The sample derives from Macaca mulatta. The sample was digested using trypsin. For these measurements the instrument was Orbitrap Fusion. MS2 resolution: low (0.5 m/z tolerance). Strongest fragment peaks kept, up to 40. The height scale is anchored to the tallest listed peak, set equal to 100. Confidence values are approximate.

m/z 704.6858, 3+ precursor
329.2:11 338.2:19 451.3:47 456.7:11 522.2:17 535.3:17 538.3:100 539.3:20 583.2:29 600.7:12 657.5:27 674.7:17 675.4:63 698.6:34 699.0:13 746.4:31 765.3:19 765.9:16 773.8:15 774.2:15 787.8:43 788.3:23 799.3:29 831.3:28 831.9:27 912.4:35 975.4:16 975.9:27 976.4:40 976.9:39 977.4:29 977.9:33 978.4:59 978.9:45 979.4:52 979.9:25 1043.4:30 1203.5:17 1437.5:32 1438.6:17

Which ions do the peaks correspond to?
[(451.3, "y(1)+ +K(+304.21)"), (538.3, "y(2)+ +S"), (675.4, "y(3)+ +H"), (338.2, "y(3)++"), (746.4, "y(4)+ +A"), (535.3, "y(6)++ +C(+57.02)Y"), (600.7, "y(7)++ +M"), (657.5, "y(8)++ +L"), (765.3, "y(10)++ +SE"), (583.2, "b(2)+ +(+304.21)-YD"), (799.3, "b(4)+ +SE"), (912.4, "b(5)+ +L"), (456.7, "b(5)++"), (1043.4, "b(6)+ +M"), (522.2, "b(6)++"), (1203.5, "b(7)+ +C(+57.02)"), (1437.5, "b(9)+ +YA"), (787.8, "b(10)++ +H"), (831.3, "b(11)++ +S"), (674.7, "b(8)-H2O++"), (698.6, "precursor-H2O+++"), (539.3, "y(2)+ isotope"), (1438.6, "b(9)+ isotope")]

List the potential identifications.
(+304.21)-YDSELMC(+57.02)YAHSK(+304.21), secure, 99%

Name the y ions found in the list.
y1, y2, y3, y4, y6, y7, y8 and y10.